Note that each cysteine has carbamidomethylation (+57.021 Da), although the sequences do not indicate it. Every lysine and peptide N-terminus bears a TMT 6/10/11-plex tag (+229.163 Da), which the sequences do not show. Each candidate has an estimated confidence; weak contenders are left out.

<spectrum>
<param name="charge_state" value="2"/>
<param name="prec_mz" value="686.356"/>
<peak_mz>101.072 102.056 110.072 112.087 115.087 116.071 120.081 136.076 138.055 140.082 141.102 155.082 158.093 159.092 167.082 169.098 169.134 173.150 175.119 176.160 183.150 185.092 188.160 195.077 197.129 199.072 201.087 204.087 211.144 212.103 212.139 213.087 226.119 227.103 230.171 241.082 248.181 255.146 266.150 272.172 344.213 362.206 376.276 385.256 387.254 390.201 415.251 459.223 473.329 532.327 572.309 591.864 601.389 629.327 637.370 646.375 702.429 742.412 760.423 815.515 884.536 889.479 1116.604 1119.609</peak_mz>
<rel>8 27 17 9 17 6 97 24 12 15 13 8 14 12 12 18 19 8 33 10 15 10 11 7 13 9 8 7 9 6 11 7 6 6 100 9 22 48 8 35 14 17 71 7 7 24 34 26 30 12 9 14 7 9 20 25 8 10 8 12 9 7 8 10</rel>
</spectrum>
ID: CS(ph)LGIFLPR (prob. 99%)
Modifications: phosphorylation on S2; Elemental formula: C56[13C]4H100N14[15N]O17PS; Theoretical neutral mass: 1370.6984 Da; Cleavages seen: 7 of 8; Protein: Outer kinetochore KNL1 complex subunit KNL1 (KNL1, Q8NG31); Precursor neutral mass: 1370.697 Da; Order not shown by the fragments: G4-I5
Explained peaks: {"tag ion": 230.171, "imm. F": 120.081, "y2-NH3": 255.146, "y2": 272.172, "y1": 175.119, "b2-H3PO4": 459.223, "b1": 390.201, "parent-H3PO4^2": 637.370, "a1": 362.206, "y1-NH3": 158.093, "y4": 532.327, "y7": 815.515, "b5-H3PO4": 742.412, "imm. R-NH3": 112.087, "b4-H3PO4": 629.327, "b3-H3PO4": 572.309, "y8-H3PO4": 884.536, "y6": 702.429, "b6-H3PO4": 889.479, "y3": 385.256}

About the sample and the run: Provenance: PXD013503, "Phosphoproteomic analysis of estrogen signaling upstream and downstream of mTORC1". Taxon: Homo sapiens. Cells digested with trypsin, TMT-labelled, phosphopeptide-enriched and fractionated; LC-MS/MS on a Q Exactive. Mass spectrometer used: Q Exactive.